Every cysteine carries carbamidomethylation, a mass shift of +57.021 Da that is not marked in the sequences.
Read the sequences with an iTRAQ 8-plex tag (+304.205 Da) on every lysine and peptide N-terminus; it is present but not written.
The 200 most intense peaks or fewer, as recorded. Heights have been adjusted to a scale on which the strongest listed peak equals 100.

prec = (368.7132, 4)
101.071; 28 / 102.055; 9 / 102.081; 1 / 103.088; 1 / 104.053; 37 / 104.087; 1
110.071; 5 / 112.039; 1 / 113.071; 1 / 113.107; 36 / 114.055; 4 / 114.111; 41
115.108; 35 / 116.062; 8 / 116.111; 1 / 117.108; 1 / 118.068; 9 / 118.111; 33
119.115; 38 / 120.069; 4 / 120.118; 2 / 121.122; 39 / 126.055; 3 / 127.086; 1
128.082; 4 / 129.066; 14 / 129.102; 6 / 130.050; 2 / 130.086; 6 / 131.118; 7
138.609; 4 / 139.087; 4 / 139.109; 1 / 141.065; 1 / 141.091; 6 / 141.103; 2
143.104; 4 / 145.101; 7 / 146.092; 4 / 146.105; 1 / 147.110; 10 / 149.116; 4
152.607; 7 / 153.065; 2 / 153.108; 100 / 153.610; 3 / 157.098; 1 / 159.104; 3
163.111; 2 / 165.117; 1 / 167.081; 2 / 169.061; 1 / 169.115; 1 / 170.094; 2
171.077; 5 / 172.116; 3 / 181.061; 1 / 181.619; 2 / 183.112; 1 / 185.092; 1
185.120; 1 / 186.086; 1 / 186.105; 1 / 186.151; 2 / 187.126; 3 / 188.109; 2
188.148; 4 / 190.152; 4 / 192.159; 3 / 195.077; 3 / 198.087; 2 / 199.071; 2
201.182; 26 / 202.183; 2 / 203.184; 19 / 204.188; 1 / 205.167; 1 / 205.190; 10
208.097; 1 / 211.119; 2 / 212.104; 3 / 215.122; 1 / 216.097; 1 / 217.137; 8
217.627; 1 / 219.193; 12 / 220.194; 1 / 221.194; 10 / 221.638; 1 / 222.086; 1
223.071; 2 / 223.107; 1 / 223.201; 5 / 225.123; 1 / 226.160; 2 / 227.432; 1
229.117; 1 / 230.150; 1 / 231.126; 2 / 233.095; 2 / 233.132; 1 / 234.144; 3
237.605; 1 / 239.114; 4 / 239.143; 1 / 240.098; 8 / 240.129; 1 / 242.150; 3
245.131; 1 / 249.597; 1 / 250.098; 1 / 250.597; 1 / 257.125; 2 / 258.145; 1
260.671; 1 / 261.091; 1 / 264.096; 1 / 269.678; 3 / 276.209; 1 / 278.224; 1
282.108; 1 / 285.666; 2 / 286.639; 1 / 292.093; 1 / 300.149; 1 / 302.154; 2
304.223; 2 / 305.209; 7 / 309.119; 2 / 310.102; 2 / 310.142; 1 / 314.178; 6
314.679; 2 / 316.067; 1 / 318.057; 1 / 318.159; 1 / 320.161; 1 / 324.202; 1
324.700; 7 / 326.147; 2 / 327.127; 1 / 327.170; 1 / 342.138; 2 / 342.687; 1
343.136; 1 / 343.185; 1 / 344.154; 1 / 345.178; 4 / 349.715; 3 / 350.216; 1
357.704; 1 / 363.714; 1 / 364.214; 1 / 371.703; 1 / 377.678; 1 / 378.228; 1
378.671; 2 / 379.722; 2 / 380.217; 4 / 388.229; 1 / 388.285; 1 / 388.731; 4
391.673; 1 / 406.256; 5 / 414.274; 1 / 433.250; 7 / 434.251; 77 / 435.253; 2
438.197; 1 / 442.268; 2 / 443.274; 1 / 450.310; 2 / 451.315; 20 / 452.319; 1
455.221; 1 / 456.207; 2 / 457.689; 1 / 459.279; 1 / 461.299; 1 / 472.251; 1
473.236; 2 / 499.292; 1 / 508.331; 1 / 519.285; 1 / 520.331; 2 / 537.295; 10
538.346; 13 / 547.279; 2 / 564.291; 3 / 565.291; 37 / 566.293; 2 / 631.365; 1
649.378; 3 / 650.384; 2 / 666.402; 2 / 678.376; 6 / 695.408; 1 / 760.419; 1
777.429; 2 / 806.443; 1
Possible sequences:
#1 EMLQQSK - 0.98
PTMs: only the fixed ones; Theoretical neutral mass: 1470.8326 Da; Mass error: -6.0 ppm; Explained intensity: 49%
Marked peaks: 451.315 = y1; 226.160 = y1^2; 538.346 = y2; 269.678 = y2^2; 666.402 = y3; 434.251 = b1; 565.291 = b2; 678.376 = b3; 806.443 = b4; 520.331 = y2-H2O; 260.671 = y2-H2O^2; 649.378 = y3-NH3; 324.700 = y3-H2O^2; 777.429 = y4-NH3; 388.731 = y4-H2O^2; 547.279 = b2-H2O; 406.256 = a1; 537.295 = a2; 364.214 = parent-H2O^4; 344.154 = QQS internal; 101.071 = imm Q; 102.055 = imm E; 104.053 = imm M; 305.209 = cleaved tag; 113.107 = reporter; 114.111 = reporter; 115.108 = reporter; 116.111 = reporter; 117.108 = reporter; 118.111 = reporter; 119.115 = reporter; 120.118 = reporter; 121.122 = reporter; 435.253 = b1 13C; 452.319 = y1 13C; 566.293 = b2 13C; 650.384 = y3-NH3 13C

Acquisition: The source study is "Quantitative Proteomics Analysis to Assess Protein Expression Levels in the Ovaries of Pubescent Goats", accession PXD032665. The sample was sourced from Capra hircus. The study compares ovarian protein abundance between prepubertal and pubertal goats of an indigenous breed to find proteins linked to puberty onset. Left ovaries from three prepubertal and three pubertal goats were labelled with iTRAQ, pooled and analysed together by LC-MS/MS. Sample details: strain: Anhui white goat; material: ovary; itraq mix: prepubertal and pubertal ovaries. Enzymatic digestion was performed using trypsin. Tandem mass spectra were obtained on Q Exactive HF.